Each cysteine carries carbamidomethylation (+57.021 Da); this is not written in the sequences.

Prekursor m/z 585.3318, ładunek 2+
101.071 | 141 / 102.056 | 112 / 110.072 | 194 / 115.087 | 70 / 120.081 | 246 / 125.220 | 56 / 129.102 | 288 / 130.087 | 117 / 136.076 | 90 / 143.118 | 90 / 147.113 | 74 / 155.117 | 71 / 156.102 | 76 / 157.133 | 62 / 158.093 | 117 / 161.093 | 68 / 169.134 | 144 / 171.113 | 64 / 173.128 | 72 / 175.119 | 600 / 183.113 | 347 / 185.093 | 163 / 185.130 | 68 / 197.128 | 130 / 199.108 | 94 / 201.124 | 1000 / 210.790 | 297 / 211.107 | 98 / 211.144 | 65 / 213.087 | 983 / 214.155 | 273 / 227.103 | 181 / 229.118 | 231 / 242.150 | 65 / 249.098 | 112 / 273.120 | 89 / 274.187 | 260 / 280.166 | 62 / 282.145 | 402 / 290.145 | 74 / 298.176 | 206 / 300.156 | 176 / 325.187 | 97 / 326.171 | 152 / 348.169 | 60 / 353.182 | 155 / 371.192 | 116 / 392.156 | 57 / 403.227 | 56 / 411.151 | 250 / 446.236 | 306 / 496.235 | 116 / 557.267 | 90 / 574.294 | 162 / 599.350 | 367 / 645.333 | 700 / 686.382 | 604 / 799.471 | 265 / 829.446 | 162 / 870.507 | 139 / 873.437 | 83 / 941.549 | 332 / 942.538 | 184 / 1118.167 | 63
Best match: EVAALSPVEVR (very strong)
Modifications: none
Molecular formula: C51H88N14O17
Error: +3.3 ppm
Matched intensity: 44%
Bond coverage: 8 of 10
Stretches of unproven order: E1-V2, P7-V8
Fragment ions:
y1 +R: 175.119
y2 +V: 274.187
y3 +E: 403.227
y5 +PV: 599.350
y6 +S: 686.382
y7 +L: 799.471
y8 +A: 870.507
y9 +A: 941.549
b2 +EV: 229.118
b3 +A: 300.156
b4 +A: 371.192
y1-NH3: 158.093
b2-H2O: 211.107
b3-H2O: 282.145
b4-H2O: 353.182
a1: 102.056
a2: 201.124
internal-VAA: 242.150
internal-LSP-H2O: 280.166
internal-LSP: 298.176
internal-PVE: 326.171

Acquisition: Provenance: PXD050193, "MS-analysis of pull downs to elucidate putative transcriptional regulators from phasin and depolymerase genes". The sample derives from Cupriavidus necator H16. Sample conditions: strain: Re2058/pCB113 (derived from H16); material: promoter pull-down eluate from crude protein extract; medium: mineral salts medium with canola oil and urea; treatment: promoter DNA pull-down. Proteolysis: trypsin. These spectra were measured on Q Exactive HF. These are deconvoluted peaks, so an ion of higher charge, the precursor included, can appear at its 1+ m/z.